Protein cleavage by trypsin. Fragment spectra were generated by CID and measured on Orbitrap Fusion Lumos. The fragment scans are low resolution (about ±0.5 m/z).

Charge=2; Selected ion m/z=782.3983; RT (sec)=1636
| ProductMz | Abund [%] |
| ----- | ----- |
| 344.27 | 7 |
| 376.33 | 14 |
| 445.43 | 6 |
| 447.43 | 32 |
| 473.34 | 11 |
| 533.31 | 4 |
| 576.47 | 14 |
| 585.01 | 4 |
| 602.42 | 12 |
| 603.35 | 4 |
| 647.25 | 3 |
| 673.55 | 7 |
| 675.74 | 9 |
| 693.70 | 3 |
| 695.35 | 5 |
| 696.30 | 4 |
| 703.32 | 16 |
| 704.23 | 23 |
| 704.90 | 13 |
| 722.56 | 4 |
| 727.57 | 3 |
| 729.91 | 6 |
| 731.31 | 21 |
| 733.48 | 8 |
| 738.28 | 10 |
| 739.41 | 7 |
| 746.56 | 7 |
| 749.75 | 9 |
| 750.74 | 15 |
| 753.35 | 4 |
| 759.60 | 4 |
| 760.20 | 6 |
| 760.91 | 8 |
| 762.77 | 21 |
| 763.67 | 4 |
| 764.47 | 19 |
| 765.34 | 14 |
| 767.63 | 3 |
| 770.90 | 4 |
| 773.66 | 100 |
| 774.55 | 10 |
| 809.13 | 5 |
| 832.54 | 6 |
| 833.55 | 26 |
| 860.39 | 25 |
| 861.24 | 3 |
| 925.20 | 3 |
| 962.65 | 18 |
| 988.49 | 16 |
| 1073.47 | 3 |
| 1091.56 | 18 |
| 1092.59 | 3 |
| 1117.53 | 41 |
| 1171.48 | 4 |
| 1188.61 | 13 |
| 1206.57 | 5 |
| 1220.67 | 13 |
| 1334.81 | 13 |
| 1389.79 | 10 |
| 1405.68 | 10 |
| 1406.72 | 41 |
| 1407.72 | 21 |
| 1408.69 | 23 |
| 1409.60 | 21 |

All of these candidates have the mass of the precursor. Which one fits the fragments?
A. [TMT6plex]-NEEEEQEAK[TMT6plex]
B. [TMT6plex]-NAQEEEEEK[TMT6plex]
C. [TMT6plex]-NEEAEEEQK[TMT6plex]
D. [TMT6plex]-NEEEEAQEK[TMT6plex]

Result: A, [TMT6plex]-NEEEEQEAK[TMT6plex].

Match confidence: 0.99
Ion assignments:
b1: 344.27
y1: 376.33
a2: 445.43
y2: 447.43
b2: 473.34
y3: 576.47
b3: 602.42
b3 iso1: 603.35
b4: 731.31
p-H2O++: 773.66
a5: 832.54
y5: 833.55
b5: 860.39
b5 iso1: 861.24
y6: 962.65
b6: 988.49
y7: 1091.56
y7 iso1: 1092.59
b7: 1117.53
b8-NH3: 1171.48
b8: 1188.61
y8: 1220.67